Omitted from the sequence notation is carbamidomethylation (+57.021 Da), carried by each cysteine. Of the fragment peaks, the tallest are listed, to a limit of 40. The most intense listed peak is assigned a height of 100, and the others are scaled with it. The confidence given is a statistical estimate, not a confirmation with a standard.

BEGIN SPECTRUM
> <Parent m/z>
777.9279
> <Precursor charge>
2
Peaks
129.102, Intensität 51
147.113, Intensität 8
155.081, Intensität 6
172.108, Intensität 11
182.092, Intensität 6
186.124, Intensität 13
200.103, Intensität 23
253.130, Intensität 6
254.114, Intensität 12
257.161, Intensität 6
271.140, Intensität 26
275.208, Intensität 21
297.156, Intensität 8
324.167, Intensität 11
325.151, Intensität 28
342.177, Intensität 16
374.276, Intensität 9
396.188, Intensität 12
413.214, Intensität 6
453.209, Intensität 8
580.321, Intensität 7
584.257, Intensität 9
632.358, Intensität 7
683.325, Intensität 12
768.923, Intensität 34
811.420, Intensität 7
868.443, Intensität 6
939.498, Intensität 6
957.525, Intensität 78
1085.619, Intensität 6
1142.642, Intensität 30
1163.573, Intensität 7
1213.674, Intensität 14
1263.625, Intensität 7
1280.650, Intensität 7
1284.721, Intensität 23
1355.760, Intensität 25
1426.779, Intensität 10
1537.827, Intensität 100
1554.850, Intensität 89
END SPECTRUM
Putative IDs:
- QAAAAGKPVEEEVKK	confident
PTMs: none
Chemical formula: C67H115N19O23
Theoretical neutral mass: 1553.8413 Da
Order not fixed by the main ion series: P8-E10
Assignments:
- y1-H2O, 129.102
- y1, 147.113
- a2, 172.108
- b2-H2O, 182.092
- internal GK, 186.124
- b2, 200.103
- b3-H2O, 253.130
- b3-NH3, 254.114
- internal AGK, 257.161
- b3, 271.140
- y2, 275.208
- b4-H2O, 324.167
- b4-NH3, 325.151
- b4, 342.177
- y3, 374.276
- b5-NH3, 396.188
- b5, 413.214
- b6-NH3, 453.209
- b7-H2O, 580.321
- internal PVEEE, 584.257
- y5, 632.358
- internal PVEEEV, 683.325
- precursor-H2O++, 768.923
- y8, 957.525
- y9, 1085.619
- y10, 1142.642
- b12-H2O, 1163.573
- y11, 1213.674
- b13-NH3, 1263.625
- b13, 1280.650
- y12, 1284.721
- y13, 1355.760
- y14, 1426.779
- precursor, 1554.850

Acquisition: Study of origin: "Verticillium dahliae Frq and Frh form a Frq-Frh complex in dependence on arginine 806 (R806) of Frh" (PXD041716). The sample under study is from Verticillium dahliae JR2. Sample conditions: strain: JR2; material: mycelium; medium: simulated xylem medium; time: 2 days; extract: GFP pull-down eluate. Digestion of the proteins employed trypsin. The mass spectrometer used for acquisition was Q Exactive HF. Fragments with a clear isotope pattern were recalculated as singly charged ions.